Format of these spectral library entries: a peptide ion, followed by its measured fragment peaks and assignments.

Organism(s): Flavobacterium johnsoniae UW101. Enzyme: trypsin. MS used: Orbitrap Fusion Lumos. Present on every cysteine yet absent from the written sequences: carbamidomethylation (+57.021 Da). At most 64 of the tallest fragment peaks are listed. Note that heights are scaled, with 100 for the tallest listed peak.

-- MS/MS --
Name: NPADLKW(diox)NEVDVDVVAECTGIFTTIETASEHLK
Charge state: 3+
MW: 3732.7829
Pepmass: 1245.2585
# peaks
x = 187.1065 | int = 17 | annotation = int(VD-CO)
x = 212.1016 | int = 29 | annotation = b2
x = 215.1013 | int = 21 | annotation = int(VD)
x = 244.0914 | int = 14 | annotation = int(NE)
x = 251.1490 | int = 14 | annotation = int(HL)
x = 266.1118 | int = 14 | annotation = b3-NH3
x = 283.1388 | int = 16 | annotation = b3
x = 284.1221 | int = 17 | annotation = int(PAD)
x = 300.1540 | int = 11 | annotation = int(ADL)
x = 314.1696 | int = 13 | annotation = int(VDV)
x = 330.1280 | int = 22 | annotation = int(DVD)
x = 343.1592 | int = 15 | annotation = int(NEV)
x = 354.1389 | int = 10 | annotation = int(SEH)
x = 381.1382 | int = 14 | annotation = b4-NH3
x = 397.2056 | int = 10 | annotation = int(PADL)
x = 397.2539 | int = 38 | annotation = y3
x = 398.1648 | int = 48 | annotation = b4
x = 429.1960 | int = 27 | annotation = int(VDVD)
x = 458.1861 | int = 13 | annotation = int(NEVD)
x = 494.2216 | int = 16 | annotation = b5-NH3
x = 511.2477 | int = 35 | annotation = b5
x = 526.2979 | int = 13 | annotation = y4
x = 613.3272 | int = 33 | annotation = y5
x = 639.3438 | int = 16 | annotation = b6
x = 648.7936 | int = 13 | annotation = b11-H2O 2+
x = 649.2870 | int = 11 | annotation = b11-NH3 2+
x = 655.2641 | int = 11
x = 657.7972 | int = 28 | annotation = b11 2+
x = 672.2800 | int = 15
x = 684.3635 | int = 21 | annotation = y6
x = 707.3298 | int = 13 | annotation = b12 2+
x = 707.8265 | int = 14 | annotation = b12 2+ isotope
x = 743.3678 | int = 12 | annotation = int(PADLKW(diox))
x = 755.8409 | int = 23 | annotation = b13-H2O 2+
x = 756.3396 | int = 33 | annotation = b13-H2O 2+ isotope
x = 764.8450 | int = 73 | annotation = b13 2+
x = 768.3487 | int = 17
x = 785.4095 | int = 44 | annotation = y7
x = 805.8741 | int = 13
x = 839.3994 | int = 15 | annotation = b7-H2O
x = 841.3944 | int = 13
x = 857.4097 | int = 49 | annotation = b7
x = 896.4410 | int = 18 | annotation = y8-H2O
x = 914.4513 | int = 58 | annotation = y8
x = 970.4446 | int = 11
x = 971.4493 | int = 13 | annotation = b8
x = 1018.4389 | int = 11
x = 1027.5339 | int = 31 | annotation = y9
x = 1083.4910 | int = 11
x = 1100.4939 | int = 23 | annotation = b9
x = 1117.5087 | int = 21
x = 1128.5834 | int = 55 | annotation = y10
x = 1131.5227 | int = 11
x = 1182.5405 | int = 12 | annotation = b10-NH3
x = 1199.5610 | int = 19 | annotation = b10
x = 1229.6287 | int = 77 | annotation = y11
x = 1297.5703 | int = 11 | annotation = b11-NH3
x = 1314.5885 | int = 22 | annotation = b11
x = 1358.6879 | int = 15 | annotation = y12-H2O
x = 1376.6957 | int = 100 | annotation = y12
x = 1489.7787 | int = 17 | annotation = y13
x = 1546.7999 | int = 46 | annotation = y14
x = 1647.8463 | int = 31 | annotation = y15
x = 1807.8749 | int = 18 | annotation = y16
Probability correct: 90%

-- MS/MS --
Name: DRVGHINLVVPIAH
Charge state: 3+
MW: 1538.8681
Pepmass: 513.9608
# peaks
x = 156.0759 | int = 64 | annotation = y1
x = 183.1483 | int = 11 | annotation = int(PI-CO)
x = 197.1276 | int = 2 | annotation = int(VP)
x = 200.1384 | int = 5 | annotation = int(IN-CO)
x = 209.1023 | int = 7 | annotation = y2-H2O
x = 211.1431 | int = 9 | annotation = int(PI)
x = 219.1279 | int = 3 | annotation = y4 2+
x = 227.1128 | int = 36 | annotation = y2
x = 228.1332 | int = 9 | annotation = int(IN)
x = 255.1077 | int = 2 | annotation = b2-NH3
x = 269.1469 | int = 21
x = 282.1800 | int = 16 | annotation = int(PIA)
x = 283.1445 | int = 18 | annotation = b5 2+
x = 300.1906 | int = 2
x = 310.2114 | int = 2 | annotation = int(VPI)
x = 325.6893 | int = 6
x = 327.2012 | int = 5 | annotation = int(NLV)
x = 339.1944 | int = 5
x = 339.6865 | int = 10 | annotation = b6 2+
x = 350.1805 | int = 2
x = 353.2528 | int = 2
x = 374.1964 | int = 4
x = 381.2479 | int = 7 | annotation = int(VPIA)
x = 382.7098 | int = 9
x = 395.2634 | int = 2
x = 395.7356 | int = 2
x = 396.7073 | int = 100 | annotation = b7 2+
x = 419.2383 | int = 3 | annotation = y4-H2O
x = 426.2693 | int = 2 | annotation = int(NLVV)
x = 428.2232 | int = 6 | annotation = b4
x = 430.7390 | int = 4
x = 437.2486 | int = 62 | annotation = y4
x = 439.2519 | int = 21
x = 450.2546 | int = 4 | annotation = int(RVGH)
x = 453.2493 | int = 62 | annotation = b8 2+
x = 480.2726 | int = 13
x = 480.3145 | int = 2
x = 488.7859 | int = 10
x = 494.2710 | int = 2 | annotation = b9-NH3 2+
x = 502.7830 | int = 23 | annotation = b9 2+
x = 518.3067 | int = 2
x = 521.2913 | int = 3
x = 536.3167 | int = 22 | annotation = y5
x = 537.2859 | int = 9 | annotation = a5
x = 543.8065 | int = 3 | annotation = b10-NH3 2+
x = 546.3010 | int = 3
x = 552.3170 | int = 11 | annotation = b10 2+
x = 565.2811 | int = 73 | annotation = b5
x = 600.8429 | int = 3 | annotation = b11 2+
x = 635.3838 | int = 10 | annotation = y6
x = 643.3491 | int = 3
x = 650.3698 | int = 6 | annotation = a6
x = 678.3641 | int = 8 | annotation = b6
x = 748.4666 | int = 5 | annotation = y7
x = 792.4064 | int = 11 | annotation = b7
x = 862.5087 | int = 6 | annotation = y8
x = 873.4778 | int = 2
x = 877.4939 | int = 4 | annotation = a8
x = 905.4895 | int = 6 | annotation = b8
x = 976.5622 | int = 3 | annotation = a9
x = 987.5325 | int = 2 | annotation = b9-NH3
x = 1004.5573 | int = 10 | annotation = b9
x = 1075.6282 | int = 8 | annotation = a10
x = 1103.6237 | int = 15 | annotation = b10
Probability correct: 99%